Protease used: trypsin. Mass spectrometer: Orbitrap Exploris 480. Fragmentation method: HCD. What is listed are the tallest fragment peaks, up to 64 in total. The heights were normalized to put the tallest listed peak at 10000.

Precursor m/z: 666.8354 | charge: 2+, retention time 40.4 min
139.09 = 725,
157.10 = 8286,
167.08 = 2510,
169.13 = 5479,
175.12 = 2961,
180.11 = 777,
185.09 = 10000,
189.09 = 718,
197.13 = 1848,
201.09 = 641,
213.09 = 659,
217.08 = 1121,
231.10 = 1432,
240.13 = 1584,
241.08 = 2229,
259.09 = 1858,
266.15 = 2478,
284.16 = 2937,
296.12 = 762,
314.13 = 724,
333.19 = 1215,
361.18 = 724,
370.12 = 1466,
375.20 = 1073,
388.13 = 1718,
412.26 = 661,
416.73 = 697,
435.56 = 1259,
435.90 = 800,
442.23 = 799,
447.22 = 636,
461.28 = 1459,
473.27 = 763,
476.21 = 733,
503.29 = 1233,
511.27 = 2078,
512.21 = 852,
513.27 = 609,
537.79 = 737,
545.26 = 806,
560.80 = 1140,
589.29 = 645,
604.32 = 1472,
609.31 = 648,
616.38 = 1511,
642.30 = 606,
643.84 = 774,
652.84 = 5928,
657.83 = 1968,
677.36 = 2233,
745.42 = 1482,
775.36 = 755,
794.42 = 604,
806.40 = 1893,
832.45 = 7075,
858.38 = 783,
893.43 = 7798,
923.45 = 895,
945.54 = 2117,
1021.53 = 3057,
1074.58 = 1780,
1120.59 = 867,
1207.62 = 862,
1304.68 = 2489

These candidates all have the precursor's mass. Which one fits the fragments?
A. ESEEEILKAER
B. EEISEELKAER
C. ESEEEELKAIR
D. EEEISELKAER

It is D, EEEISELKAER.

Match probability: 99%
Assigned peaks:
175.12,y1
231.10,a2
241.08,b2-18
259.09,b2
370.12,b3-18
375.20,y3
388.13,b3
416.73,y7^2+
473.27,y8^2+
503.29,y4
537.79,y9^2+
616.38,y5
657.83,precursor-18^2+
745.42,y6
832.45,y7
945.54,y8
1074.58,y9